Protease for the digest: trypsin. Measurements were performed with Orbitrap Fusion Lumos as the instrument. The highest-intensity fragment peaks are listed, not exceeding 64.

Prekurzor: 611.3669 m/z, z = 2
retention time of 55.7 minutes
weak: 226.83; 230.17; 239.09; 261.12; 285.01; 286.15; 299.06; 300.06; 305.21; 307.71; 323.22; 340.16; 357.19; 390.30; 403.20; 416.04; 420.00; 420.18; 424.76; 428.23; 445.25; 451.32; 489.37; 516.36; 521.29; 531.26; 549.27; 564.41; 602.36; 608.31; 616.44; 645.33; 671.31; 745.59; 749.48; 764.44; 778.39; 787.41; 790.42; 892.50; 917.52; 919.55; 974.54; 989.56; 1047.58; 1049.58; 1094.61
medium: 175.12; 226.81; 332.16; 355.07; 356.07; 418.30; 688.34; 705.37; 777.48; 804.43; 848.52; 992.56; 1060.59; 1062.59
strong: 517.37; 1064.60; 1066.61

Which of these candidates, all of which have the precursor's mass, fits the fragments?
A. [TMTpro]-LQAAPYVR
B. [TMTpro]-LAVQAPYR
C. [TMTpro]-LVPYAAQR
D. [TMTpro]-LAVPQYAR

The answer is C.

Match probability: 99%
Labelled peaks:
mz,ion
175.12,y1
445.25,y4
608.31,y5
705.37,y6
804.43,y7
418.30,b1
517.37,b2
777.48,b4
848.52,b5
919.55,b6
286.15,y2-17
357.19,y3-17
428.23,y4-17
688.34,y6-17
787.41,y7-17
390.30,a1
489.37,a2
749.48,a4
602.36,parent-18^2+
332.16,int. PYA
403.20,int. PYAA
531.26,int. PYAAQ
305.21,whole tag